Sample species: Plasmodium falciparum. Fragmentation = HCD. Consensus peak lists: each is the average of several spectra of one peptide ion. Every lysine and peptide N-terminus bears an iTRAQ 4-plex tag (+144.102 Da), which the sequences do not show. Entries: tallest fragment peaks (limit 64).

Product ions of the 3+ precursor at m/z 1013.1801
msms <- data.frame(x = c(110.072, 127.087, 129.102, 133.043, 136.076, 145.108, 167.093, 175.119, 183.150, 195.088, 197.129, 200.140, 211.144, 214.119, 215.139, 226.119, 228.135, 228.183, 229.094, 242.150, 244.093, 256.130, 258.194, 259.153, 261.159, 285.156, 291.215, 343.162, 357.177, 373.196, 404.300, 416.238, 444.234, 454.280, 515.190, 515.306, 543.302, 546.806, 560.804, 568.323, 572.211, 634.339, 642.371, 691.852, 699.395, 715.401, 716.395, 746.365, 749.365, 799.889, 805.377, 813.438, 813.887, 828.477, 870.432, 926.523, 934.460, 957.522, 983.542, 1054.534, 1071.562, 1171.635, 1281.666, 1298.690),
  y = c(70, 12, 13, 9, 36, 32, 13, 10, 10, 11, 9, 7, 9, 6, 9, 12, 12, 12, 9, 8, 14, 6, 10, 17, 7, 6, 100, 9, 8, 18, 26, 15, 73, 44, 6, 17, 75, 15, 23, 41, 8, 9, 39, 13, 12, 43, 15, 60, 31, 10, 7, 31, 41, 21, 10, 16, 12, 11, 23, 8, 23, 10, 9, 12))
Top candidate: NNAVVGNIGHFDDEIQVNELFNYK
Match confidence: confident, 99%
Backbone bonds with an ion: 22 of 23 | Protein's organism: Plasmodium falciparum | Order not fixed by the main ion series: L20-F21
Fragment matches: 291.215 y1 | 454.280 y2 | 568.323 y3 | 828.477 y5 | 957.522 y6 | 1071.562 y7 | 1298.690 y9 | 259.153 b1 | 373.196 b2 | 444.234 b3 | 543.302 b4 | 642.371 b5 | 699.395 b6 | 813.438 b7 | 926.523 b8 | 983.542 b9 | 560.804 b10(2+) | 634.339 b11(2+) | 691.852 b12(2+) | 749.365 b13(2+) | 813.887 b14(2+) | 870.432 b15(2+) | 934.460 b16(2+) | 1054.534 y7-17 | 1281.666 y9-17 | 805.377 b14-17(2+) | 416.238 a3 | 515.306 a4 | 167.093 int GH-28 | 195.088 int GH | 200.140 int NI-28 | 214.119 int VN | 228.135 int NI | 242.150 int IQ | 244.093 int NE | 261.159 int LF | 285.156 int NAV | 343.162 int VNE | 357.177 int NEL | 515.190 int HFDD | 110.072 imm(H) | 136.076 imm(Y) | 145.108 tag ion